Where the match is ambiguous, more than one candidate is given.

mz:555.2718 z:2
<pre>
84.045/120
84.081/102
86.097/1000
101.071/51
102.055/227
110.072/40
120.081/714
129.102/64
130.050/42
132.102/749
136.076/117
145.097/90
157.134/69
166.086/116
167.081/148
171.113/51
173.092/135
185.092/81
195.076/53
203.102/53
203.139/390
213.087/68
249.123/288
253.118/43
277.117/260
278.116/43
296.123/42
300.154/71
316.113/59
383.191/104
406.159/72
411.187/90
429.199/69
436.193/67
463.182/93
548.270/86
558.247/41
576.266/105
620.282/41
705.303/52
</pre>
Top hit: FEEGLETTAL (very high, 99%)
PTMs: none | Molecular formula: C49H76N10O19 | Mass error: +0.2 ppm | From protein: Dolichyl-diphosphooligosaccharide--protein glycosyltransferase subunit 2 (RPN2, P04844) | Precursor neutral mass: 1108.529 Da
Assigned peaks: y1+ 132.102 | y2+ 203.139 | b2+ 277.117 | b3+ 406.159 | b4+ 463.182 | b5+ 576.266 | b6+ 705.303 | a2+ 249.123 | a5+ 548.270 | TA-CO internal 145.097 | GL internal 171.113 | TA internal 173.092 | TT-H2O internal 185.092 | TT internal 203.102 | EGL internal 300.154 | EEG internal 316.113 | EEGL internal 429.199 | Imm-E-H2O 84.045 | Imm-L/I 86.097 | Imm-E 102.055 | Imm-F 120.081

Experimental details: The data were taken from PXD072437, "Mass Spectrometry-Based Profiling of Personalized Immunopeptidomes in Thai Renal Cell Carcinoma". This one is from Homo sapiens. Sample details: material: kidney tumour tissue; clinical group: renal cell carcinoma; extract: HLA class I immunopeptides (W6/32 immunoprecipitation); fraction: 3. The peptides under study were measured in the absence of a protease digestion step. Instrument = Q Exactive HF.